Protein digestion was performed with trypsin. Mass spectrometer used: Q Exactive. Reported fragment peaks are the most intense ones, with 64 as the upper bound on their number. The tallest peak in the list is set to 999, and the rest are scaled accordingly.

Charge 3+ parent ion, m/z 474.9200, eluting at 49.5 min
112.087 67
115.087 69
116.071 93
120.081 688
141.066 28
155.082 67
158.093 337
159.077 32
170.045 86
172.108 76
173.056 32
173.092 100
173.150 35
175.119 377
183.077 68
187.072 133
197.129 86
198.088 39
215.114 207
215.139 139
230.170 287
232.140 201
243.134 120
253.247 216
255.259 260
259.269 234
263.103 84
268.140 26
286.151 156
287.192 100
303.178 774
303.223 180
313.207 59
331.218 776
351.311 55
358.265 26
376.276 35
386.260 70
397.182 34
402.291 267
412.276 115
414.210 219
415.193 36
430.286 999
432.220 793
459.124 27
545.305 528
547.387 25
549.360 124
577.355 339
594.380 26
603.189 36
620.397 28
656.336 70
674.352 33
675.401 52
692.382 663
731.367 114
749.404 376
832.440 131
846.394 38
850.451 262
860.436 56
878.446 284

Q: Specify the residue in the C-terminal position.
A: It is arginine (R).

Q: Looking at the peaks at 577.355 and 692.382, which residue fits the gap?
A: They sit 115.027 apart, and that matches aspartate (D) (residue mass 115.027).

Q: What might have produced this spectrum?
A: (tmt)-TVFDGELEAGR (confidence 0.99)

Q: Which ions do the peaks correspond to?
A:
y1+	175.119
y2+	232.140
y3+	303.178
y4+	432.220
y5+	545.305
y6+	674.352
y7+	731.367
y8+	846.394
b1+	331.218
b2+	430.286
b3+	577.355
b4+	692.382
b5+	749.404
b6+	878.446
y1-NH3+	158.093
y2-NH3+	215.114
y3-NH3+	286.151
y4-H2O+	414.210
y4-NH3+	415.193
y6-H2O+	656.336
b2-H2O+	412.276
b6-H2O+	860.436
a1+	303.223
a2+	402.291
a3+	549.360
a6+	850.451
int(GE-CO)	159.077
int(DG)	173.056
int(GE)	187.072
int(EL-CO)	215.139
int(EL)	243.134
int(FD)	263.103
imm. R-NH3	112.087
imm. F	120.081
intact tag	230.170

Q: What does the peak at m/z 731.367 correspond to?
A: Assignment for m/z 731.367: y7+, i.e. the last 7 residues (GELEAGR), charge 1+.